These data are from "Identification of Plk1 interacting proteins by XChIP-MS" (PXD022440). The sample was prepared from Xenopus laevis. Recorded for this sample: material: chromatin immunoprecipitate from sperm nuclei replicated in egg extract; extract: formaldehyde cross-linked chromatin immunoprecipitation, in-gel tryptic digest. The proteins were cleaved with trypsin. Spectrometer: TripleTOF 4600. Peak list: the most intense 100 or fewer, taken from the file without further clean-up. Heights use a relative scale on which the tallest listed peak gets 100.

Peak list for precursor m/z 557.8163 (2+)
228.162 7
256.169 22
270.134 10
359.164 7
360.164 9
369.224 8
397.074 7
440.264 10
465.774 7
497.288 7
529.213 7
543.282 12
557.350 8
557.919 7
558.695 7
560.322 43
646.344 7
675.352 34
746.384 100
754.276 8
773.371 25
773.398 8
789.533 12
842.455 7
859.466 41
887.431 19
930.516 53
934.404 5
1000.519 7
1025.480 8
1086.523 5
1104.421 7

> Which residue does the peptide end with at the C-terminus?
Arginine, R.

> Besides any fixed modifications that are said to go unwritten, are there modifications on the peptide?
No reportable modification.

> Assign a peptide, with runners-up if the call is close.
ALALADTVANR [99%]

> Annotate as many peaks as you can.
- 560.32: y5
- 675.35: y6
- 746.38: y7
- 859.47: y8
- 930.52: y9
- 256.17: b3
- 842.46: y8-NH3

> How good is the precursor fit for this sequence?
Error in ppm: +3.4 (calculated m/z 557.8144).

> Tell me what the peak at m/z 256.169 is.
The peak at m/z 256.169 is b3: the first 3 residues (ALA), charge 1+.

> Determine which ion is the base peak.
For m/z 746.384, the assignment is y7: the last 7 residues (ADTVANR), charge 1+.